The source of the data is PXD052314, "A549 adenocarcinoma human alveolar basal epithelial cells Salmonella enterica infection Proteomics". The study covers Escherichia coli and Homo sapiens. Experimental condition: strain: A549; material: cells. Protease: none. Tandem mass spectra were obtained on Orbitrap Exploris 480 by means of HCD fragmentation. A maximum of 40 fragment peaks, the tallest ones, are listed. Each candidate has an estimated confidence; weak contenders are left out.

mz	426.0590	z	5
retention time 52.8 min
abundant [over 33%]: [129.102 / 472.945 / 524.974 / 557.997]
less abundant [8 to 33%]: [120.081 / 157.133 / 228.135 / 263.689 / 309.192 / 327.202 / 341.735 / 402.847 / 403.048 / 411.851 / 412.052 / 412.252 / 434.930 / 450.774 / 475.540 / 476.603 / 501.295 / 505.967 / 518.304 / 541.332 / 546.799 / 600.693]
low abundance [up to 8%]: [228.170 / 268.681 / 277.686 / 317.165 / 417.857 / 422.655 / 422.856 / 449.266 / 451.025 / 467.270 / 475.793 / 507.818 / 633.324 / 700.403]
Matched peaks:
120.081 imm(F)
228.135 b2+
228.170 internal-KV
268.681 b5-H2O++
277.686 b5++
309.192 b3-H2O+
327.202 b3+
422.655 p-NH3^5
422.856 p-NH3^5 isotope
434.930 y12+++
472.945 y13+++
505.967 y14+++
524.974 y15+++
541.332 y10-NH3++
557.997 y16+++
600.693 y17+++
700.403 y13-NH3++
Top candidate: [+42.0106]-GKVKVGVNGFGRIGRLVTRA (0.90)
Molecular formula: C94H164N32O24
Calculated monoisotopic mass: 2125.2596 Da
Explained intensity: 53%
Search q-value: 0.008
Protein's organism: Homo sapiens
Residues the ladder does not order: G1-K2, G9-A20